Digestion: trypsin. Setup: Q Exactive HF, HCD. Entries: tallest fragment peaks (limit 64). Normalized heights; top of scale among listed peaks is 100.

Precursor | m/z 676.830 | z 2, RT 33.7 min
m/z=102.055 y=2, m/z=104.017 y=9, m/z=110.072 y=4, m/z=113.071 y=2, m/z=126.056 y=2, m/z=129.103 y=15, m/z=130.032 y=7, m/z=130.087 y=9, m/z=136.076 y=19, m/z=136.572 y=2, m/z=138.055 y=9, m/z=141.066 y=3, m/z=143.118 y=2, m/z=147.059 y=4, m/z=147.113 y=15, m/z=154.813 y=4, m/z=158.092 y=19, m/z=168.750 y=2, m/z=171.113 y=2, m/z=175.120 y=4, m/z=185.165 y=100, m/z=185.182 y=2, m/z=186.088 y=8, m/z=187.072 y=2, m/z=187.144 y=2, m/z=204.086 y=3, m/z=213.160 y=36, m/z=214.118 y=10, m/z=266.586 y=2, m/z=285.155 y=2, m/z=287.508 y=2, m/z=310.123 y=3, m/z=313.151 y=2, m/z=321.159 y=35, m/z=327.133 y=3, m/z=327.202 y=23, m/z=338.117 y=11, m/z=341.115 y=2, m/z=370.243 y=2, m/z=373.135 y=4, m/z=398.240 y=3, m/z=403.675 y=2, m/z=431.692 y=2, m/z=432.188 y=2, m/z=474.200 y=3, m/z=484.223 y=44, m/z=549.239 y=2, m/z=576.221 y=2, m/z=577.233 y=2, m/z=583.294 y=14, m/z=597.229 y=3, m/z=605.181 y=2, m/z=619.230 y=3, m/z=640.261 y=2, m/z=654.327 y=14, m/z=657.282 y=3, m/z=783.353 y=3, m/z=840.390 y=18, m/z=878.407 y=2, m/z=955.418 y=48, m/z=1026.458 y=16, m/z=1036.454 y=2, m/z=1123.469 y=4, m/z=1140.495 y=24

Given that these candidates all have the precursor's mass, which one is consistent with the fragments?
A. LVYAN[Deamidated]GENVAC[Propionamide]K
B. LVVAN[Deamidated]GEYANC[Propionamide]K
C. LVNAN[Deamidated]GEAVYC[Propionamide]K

C fits best. A count of matched b and y ions gives 4 for A, 4 for B and 12 for C.

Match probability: 0.99
Interpreted peaks: Imm-E 102.055, y1-18 129.103, y1-17 130.087, Imm-Y 136.076, AV-28 internal 143.118, y1 147.113, NA-28 internal 158.092, AV internal 171.113, a2 185.165, NA internal 186.088, AN[Deamidated] internal 187.072, b2 213.160, VN internal 214.118, VNA internal 285.155, YC[Propionamide]-28 internal 310.123, y2 321.159, b3 327.202, YC[Propionamide] internal 338.117, a4 370.243, AN[Deamidated]GE internal 373.135, b4 398.240, y3 484.223, y4 583.294, y5 654.327, y7 840.390, y8 955.418, y9 1026.458, y10-17 1123.469, y10 1140.495